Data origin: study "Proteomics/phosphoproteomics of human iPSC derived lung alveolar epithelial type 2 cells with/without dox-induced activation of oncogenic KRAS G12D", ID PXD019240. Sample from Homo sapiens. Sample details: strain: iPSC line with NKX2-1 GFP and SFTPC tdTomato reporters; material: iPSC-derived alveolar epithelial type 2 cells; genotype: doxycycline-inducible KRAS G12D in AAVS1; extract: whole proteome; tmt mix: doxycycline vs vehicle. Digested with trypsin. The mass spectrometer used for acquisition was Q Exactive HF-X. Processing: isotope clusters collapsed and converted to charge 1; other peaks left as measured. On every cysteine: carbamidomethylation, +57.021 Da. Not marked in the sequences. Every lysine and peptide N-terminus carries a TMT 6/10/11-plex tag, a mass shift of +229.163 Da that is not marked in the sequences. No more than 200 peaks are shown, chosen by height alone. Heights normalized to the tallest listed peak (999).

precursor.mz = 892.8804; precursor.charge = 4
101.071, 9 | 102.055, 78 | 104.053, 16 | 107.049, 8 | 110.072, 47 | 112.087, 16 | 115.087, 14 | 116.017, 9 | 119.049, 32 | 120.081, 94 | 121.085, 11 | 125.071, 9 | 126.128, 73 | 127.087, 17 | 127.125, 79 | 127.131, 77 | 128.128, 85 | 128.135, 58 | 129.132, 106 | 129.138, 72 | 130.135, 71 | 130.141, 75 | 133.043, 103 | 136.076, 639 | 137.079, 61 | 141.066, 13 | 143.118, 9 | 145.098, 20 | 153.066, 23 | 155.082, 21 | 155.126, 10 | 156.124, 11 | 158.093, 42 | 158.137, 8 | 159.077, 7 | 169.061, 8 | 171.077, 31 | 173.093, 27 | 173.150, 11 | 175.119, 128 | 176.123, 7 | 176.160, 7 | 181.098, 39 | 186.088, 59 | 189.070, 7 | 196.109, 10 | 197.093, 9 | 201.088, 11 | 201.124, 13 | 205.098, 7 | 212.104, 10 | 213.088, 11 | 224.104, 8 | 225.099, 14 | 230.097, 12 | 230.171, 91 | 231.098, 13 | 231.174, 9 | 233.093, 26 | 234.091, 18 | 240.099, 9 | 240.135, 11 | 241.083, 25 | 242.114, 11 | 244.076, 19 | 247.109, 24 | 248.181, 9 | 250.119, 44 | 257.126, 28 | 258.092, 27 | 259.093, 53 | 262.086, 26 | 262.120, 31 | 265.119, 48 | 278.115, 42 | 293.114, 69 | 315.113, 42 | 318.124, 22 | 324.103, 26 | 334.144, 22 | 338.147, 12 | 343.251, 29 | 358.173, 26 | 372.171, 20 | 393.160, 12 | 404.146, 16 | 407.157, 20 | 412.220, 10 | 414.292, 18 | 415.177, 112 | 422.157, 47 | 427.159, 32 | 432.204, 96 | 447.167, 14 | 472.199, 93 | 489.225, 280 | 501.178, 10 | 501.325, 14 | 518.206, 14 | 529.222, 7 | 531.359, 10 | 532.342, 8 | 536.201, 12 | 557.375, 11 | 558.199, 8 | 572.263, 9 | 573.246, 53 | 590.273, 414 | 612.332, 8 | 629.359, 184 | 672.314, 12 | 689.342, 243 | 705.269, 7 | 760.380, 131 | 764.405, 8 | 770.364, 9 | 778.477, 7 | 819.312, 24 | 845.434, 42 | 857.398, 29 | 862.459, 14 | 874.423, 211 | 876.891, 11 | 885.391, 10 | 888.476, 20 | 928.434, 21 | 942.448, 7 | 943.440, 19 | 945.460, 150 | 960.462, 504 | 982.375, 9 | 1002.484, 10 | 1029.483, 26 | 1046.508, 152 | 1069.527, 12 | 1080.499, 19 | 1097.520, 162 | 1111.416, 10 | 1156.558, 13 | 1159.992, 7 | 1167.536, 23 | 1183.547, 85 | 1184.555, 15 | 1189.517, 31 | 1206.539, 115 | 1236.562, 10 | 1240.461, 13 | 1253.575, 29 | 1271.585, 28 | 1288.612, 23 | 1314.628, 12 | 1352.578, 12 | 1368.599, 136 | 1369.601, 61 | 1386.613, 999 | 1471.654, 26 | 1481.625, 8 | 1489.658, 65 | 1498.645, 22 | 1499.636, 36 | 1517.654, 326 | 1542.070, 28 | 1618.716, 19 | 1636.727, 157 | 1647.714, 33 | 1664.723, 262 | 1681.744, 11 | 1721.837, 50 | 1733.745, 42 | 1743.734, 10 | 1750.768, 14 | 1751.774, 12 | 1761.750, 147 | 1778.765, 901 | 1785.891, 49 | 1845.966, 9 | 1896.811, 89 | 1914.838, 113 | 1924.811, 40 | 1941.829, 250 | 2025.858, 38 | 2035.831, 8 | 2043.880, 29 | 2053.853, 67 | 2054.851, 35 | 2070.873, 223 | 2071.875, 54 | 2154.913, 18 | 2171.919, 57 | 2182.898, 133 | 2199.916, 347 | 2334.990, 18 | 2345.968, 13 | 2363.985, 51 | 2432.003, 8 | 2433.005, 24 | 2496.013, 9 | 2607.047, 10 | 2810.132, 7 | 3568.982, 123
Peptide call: RQDSEDHSSDMFNYEEYCTANAVTGPCR
P(correct): 99%
Mods: only the fixed ones; Chemical formula: C143[13C]4H219N42[15N]O55S3; Precursor error: -0.1 ppm; Explained intensity: 86%; Bonds covered: 22 of 27; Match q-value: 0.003; Protein match: Kunitz-type protease inhibitor 2 (SPINT2, O43291); Observed mass: 3567.492 Da
Ions assigned: 1386.613 -> b(10) | 1778.765 -> b(13) | 136.076 -> immonium Y | 960.462 -> b(6) | 590.273 -> y(5) | 2199.916 -> b(16) | 1517.654 -> b(11) | 489.225 -> y(4) | 1664.723 -> b(12) | 1941.829 -> b(14) | 689.342 -> y(6) | 2070.873 -> b(15) | 874.423 -> y(8) | 629.359 -> b(3) | 1097.520 -> b(7) | 1636.727 -> a(12) | 1046.508 -> y(10) | 945.460 -> y(9) | 1761.750 -> b(13)-NH3 | 1368.599 -> b(10)-H2O | 2182.898 -> y(18) | 760.380 -> y(7) | 175.119 -> y(1) | 1206.539 -> y(11) | 415.177 -> y(3)-NH3 | 129.132 -> reporter ion | 133.043 -> immonium C(cam) | 432.204 -> y(3) | 120.081 -> immonium F | 472.199 -> y(4)-NH3 | 230.171 -> cleaved tag | 128.128 -> reporter ion | 127.125 -> reporter ion | 102.055 -> immonium E | 127.131 -> reporter ion | 130.141 -> reporter ion | 126.128 -> reporter ion | 129.138 -> reporter ion | 130.135 -> reporter ion | 293.114 -> internal-YE | 2053.853 -> b(15)-NH3 | 1489.658 -> a(11) | 137.079 -> immonium Y isotope | 1369.601 -> b(10)-H2O isotope | 186.088 -> internal-AN | 128.135 -> reporter ion | 2171.919 -> a(16) | 2071.875 -> b(15) isotope | 259.093 -> internal-EE | 573.246 -> y(5)-NH3 | 265.119 -> internal-YE-CO | 422.157 -> internal-YEE | 110.072 -> immonium H | 250.119 -> internal-NY-CO | 845.434 -> b(5) | 158.093 -> y(1)-NH3 | 278.115 -> internal-NY | 315.113 -> internal-GPC | 1924.811 -> b(14)-NH3 | 1499.636 -> b(11)-H2O | 2054.851 -> b(15)-NH3 isotope | 427.159 -> internal-DHSS | 262.120 -> internal-FN | 1189.517 -> y(11)-NH3 | 1253.575 -> b(9)-H2O | 857.398 -> y(8)-NH3 | 257.126 -> internal-ANA | 1271.585 -> b(9) | 173.093 -> internal-TA | 258.092 -> internal-PC | 1029.483 -> y(10)-NH3 | 358.173 -> internal-TANA | 324.103 -> internal-YC | 262.086 -> internal-CT | 241.083 -> internal-EE-H2O | 1167.536 -> b(8)-NH3 | 1498.645 -> y(13) | 318.124 -> y(2)-NH3 | 928.434 -> y(9)-NH3 | 155.082 -> internal-GP | 407.157 -> internal-NYE | 145.098 -> internal-TA-CO | 943.440 -> b(6)-NH3 | 1080.499 -> b(7)-NH3 | 244.076 -> internal-CT-H2O | 234.091 -> internal-CT-CO | 127.087 -> internal-GP-CO | 104.053 -> immonium M | 404.146 -> internal-YEE-H2O | 112.087 -> immonium R-NH3 | 1750.768 -> a(13) | 447.167 -> internal-CTAN | 225.099 -> internal-HS | 201.124 -> internal-VT | 141.066 -> internal-TG-H2O | 2345.968 -> b(17)-NH3 | 231.098 -> internal-EE-CO | 1352.578 -> y(12)-NH3 | 230.097 -> internal-PC-CO | 393.160 -> internal-MFN | 1751.774 -> a(13) isotope | 672.314 -> y(6)-NH3 | 1069.527 -> a(7) | 536.201 -> internal-NYEE | 121.085 -> immonium F isotope | 2607.047 -> b(19)-NH3 | 231.174 -> cleaved tag isotope | 101.071 -> immonium Q | 572.263 -> y(5)-H2O | 612.332 -> b(3)-NH3 | 1481.625 -> y(13)-NH3 | 159.077 -> internal-TG | 942.448 -> b(6)-H2O | 176.123 -> y(1) isotope